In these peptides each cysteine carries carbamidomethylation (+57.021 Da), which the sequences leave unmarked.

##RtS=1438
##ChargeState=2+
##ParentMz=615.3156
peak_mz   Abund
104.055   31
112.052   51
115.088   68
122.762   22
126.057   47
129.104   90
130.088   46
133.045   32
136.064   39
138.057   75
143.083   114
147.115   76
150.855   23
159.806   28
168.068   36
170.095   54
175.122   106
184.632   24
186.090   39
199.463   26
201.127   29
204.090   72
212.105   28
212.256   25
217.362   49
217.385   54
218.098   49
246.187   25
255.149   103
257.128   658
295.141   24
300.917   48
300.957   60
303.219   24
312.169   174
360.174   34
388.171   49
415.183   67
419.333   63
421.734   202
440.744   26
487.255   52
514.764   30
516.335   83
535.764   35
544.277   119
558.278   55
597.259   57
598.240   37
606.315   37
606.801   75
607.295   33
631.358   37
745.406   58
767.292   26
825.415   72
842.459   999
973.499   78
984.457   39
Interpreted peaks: 175.122 (y1 +R), 303.219 (y2 +K), 516.335 (y4 +NV), 631.358 (y5 +D), 745.406 (y6 +N), 842.459 (y7 +P), 421.734 (y7 2+), 973.499 (y8 +M), 487.255 (y8 2+), 544.277 (y9 2+ +N), 143.083 (b2 +AA), 257.128 (b3 +N), 388.171 (b4 +M), 535.764 (y9-NH3 2+), 115.088 (a2), 360.174 (a4), 606.315 (prec-H2O 2+), 606.801 (prec-NH3 2+), 186.090 (int. AN), 212.105 (int. PN), 104.055 (Imm-M)
Peptide call: AANMPNDNVKR, 99%
Chemical formula: C49H84N18O17S | Theoretical neutral mass: 1228.5983 Da | Matched intensity: 61%

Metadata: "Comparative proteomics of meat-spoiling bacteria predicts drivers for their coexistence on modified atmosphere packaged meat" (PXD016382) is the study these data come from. Experimental condition: material: bacterial cells; medium: meat simulation medium; time: exponential growth phase. Digestion: trypsin. Peptides were fragmented with HCD and the spectra were recorded on Q Exactive HF-X.